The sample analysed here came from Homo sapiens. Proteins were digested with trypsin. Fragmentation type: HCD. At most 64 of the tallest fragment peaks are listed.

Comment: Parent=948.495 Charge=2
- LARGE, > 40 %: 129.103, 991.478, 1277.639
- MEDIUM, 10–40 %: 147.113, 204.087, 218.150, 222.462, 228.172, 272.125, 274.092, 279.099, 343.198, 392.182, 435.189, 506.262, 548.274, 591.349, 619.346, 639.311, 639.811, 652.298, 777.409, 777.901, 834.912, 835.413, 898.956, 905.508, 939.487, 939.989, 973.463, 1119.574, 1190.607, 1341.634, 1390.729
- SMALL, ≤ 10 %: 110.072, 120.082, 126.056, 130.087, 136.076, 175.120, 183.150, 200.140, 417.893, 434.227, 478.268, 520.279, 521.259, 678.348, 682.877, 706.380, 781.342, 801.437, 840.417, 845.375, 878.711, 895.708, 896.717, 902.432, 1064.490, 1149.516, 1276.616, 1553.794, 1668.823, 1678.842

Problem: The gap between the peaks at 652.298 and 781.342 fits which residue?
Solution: The distance between the peaks is 129.044, which fits the residue mass of glutamate (E), 129.043.

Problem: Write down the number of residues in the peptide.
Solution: Length: 17 residues.

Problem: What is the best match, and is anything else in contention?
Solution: VKDYISAKPLEMSSEAK (confidence 0.99)

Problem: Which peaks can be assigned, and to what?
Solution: 129.103 is y1-H2O | 130.087 is y1-NH3 | 136.076 is Y immonium | 147.113 is y1 | 200.140 is y2-H2O | 218.150 is y2 | 228.172 is b2 | 279.099 is int DY | 343.198 is b3 | 392.182 is int DYI | 434.227 is y4 | 478.268 is a4 | 506.262 is b4 | 520.279 is int KDYI | 521.259 is y5 | 591.349 is a5 | 619.346 is b5 | 652.298 is y6 | 706.380 is b6 | 777.409 is b7 | 781.342 is y7 | 834.912 is y15 2+ | 835.413 is y15 2+ isotope | 898.956 is y16 2+ | 905.508 is b8 | 939.487 is prec-H2O 2+ | 939.989 is prec-NH3 2+ | 973.463 is y9-H2O | 991.478 is y9 | 1119.574 is y10 | 1190.607 is y11 | 1277.639 is y12 | 1390.729 is y13 | 1553.794 is y14 | 1668.823 is y15 | 1678.842 is b15

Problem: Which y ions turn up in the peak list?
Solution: y1, y2, y4, y5, y6, y7, y9, y10, y11, y12, y13, y14, y15 and y16.

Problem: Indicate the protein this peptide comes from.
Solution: StAR-related lipid transfer protein 7, mitochondrial (STARD7, Q9NQZ5), residues 332 to 348.